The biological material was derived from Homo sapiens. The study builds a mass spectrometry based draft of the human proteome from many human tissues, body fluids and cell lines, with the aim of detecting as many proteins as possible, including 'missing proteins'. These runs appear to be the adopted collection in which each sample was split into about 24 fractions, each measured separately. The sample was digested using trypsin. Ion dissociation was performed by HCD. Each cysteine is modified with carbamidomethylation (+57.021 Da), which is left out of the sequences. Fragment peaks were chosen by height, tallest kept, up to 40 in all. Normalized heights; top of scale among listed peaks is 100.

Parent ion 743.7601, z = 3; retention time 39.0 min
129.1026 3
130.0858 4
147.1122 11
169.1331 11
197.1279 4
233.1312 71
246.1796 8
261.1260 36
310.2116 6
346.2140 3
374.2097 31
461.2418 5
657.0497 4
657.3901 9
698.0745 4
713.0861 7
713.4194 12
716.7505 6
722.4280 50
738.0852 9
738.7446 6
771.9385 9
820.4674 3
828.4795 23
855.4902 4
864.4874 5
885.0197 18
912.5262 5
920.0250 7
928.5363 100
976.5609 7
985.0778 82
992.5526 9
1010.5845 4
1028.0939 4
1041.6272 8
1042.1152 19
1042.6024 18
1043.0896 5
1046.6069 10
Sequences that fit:
  M(ox)LISILTERSNAQRQLIVK	probable
Modifications: oxidation on M1
Theoretical neutral mass: 2228.2675 Da
Backbone bonds with an ion: 8 of 18
Protein: Annexin A3 (ANXA3, P12429)
Protein positions: 40-58
Protein's organism: Homo sapiens
Precursor neutral mass: 2228.258 Da
Order not fixed by the main ion series: T7-I17
Peak labels:
y1-H2O	129.1026
y1-NH3	130.0858
y1	147.1122
b2-CH4SO	197.1279
a2	233.1312
y2	246.1796
b2	261.1260
b3-CH4SO	310.2116
a3	346.2140
b3	374.2097
b4	461.2418
precursor-CH4SO(3+)	722.4280
precursor-NH3(3+)	738.0852
y13(2+)	771.9385
y14(2+)	828.4795
y15(2+)	885.0197
y16-NH3(2+)	920.0250
y16(2+)	928.5363
y17-NH3(2+)	976.5609
y17(2+)	985.0778
b17(2+)	992.5526
y18(2+)	1041.6272